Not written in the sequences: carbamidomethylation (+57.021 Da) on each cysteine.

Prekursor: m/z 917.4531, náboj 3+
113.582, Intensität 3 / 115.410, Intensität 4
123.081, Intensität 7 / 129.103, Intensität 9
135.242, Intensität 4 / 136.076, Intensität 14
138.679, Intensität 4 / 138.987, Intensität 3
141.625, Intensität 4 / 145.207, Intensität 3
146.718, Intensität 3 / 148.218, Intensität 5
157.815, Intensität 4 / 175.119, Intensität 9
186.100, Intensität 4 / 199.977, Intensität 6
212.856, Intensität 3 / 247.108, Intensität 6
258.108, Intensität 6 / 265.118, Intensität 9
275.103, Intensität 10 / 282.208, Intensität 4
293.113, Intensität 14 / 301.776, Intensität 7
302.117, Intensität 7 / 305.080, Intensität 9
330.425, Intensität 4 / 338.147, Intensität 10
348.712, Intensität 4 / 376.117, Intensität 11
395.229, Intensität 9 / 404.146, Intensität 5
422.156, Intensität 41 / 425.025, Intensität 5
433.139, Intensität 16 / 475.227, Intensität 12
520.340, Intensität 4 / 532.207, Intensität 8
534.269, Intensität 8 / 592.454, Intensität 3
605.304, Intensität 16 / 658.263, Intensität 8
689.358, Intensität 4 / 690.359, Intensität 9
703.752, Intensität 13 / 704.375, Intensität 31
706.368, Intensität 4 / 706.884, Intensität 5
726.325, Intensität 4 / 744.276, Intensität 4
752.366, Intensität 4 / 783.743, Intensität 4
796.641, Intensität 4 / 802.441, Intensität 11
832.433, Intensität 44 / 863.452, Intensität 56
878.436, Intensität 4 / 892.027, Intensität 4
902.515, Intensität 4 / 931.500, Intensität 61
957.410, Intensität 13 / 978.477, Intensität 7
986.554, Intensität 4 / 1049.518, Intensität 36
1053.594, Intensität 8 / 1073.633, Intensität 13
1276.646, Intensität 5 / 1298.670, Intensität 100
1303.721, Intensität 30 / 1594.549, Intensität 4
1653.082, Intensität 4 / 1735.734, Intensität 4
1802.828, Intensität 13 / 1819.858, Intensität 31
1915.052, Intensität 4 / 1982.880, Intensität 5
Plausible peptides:
* (ac)-AHSPVAVQVPGM(ox)QNNIADPEELFTK - probable, 90%
Elemental formula: C120H188N32O40S; Calculated monoisotopic mass: 2749.3381 Da; Precursor mass error: -0.2 ppm; Explained intensity: 40%; Bonds covered: 11 of 24; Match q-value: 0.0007; Source protein: Serine/threonine-protein kinase 26 (STK26, Q9P289); Position in protein: 2-26
Assigned peaks: y1-H2O = 129.103; internal PGM(ox) = 302.117; b3 = 338.147; y3 = 395.229; b5 = 534.269; b6 = 605.304; internal PGM(ox)QNN = 658.263; b7 = 704.375; b8 = 832.433; y7 = 863.452; b17-NH3 2+ = 878.436; b9 = 931.500; y8 = 978.477; y9 = 1049.518; y11 = 1276.646; y16-NH3 = 1802.828; y16 = 1819.858

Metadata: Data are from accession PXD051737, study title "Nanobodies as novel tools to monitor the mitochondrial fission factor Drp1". Sample from Homo sapiens. Enzyme: trypsin. Acquisition instrument: Q Exactive HF. Multiply charged fragments may be listed at their singly charged m/z, since the data were charge-deconvoluted.